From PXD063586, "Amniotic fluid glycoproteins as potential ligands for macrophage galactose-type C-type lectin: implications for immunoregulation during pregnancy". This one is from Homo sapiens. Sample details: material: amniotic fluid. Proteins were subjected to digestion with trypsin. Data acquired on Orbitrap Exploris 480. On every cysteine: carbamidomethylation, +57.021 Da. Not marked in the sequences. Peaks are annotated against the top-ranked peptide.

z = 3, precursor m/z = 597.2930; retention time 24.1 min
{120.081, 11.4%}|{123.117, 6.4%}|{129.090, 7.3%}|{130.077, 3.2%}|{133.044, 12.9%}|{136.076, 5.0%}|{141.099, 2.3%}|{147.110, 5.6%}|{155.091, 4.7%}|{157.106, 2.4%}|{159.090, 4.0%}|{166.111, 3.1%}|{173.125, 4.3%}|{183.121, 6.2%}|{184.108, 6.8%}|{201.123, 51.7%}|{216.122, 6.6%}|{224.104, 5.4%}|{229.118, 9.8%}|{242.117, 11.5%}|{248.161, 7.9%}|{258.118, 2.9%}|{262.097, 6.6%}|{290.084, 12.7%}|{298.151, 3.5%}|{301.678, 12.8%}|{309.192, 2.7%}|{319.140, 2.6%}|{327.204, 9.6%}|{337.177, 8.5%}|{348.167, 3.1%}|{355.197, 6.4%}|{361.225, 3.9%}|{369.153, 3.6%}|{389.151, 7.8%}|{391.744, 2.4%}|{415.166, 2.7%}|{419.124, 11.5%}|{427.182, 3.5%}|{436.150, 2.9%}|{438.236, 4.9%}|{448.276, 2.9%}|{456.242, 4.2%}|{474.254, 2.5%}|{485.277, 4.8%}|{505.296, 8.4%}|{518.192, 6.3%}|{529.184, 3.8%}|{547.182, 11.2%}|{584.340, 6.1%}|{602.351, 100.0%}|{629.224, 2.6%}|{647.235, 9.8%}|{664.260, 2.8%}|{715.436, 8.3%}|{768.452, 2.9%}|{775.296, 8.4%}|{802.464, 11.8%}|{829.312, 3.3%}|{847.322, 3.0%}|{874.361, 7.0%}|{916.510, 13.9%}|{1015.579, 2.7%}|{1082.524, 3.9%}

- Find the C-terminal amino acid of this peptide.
  K, lysine.

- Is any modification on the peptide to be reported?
  Nope.

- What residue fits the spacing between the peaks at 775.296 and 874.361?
  The separation is 99.065, consistent with valine (V) at residue mass 99.068.

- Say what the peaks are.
  248.161: y(2) | 448.276: y(4) | 505.296: y(5) | 602.351: y(6) | 301.678: y(6)(2+) | 715.436: y(7) | 802.464: y(8) | 916.510: y(9) | 1015.579: y(10) | 229.118: b(2) | 389.151: b(3) | 518.192: b(4) | 647.235: b(5) | 775.296: b(6) | 874.361: b(7) | 584.340: y(6)-18 | 629.224: b(5)-18 | 201.123: a(2) | 355.197: int SLPG | 419.124: int CEE | 456.242: int PGSIT | 547.182: int CEEQ | 133.044: immonium C(cam)

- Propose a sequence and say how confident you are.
  DICEEQVNSLPGSITK
Confidence: confident
Other contenders: nothing close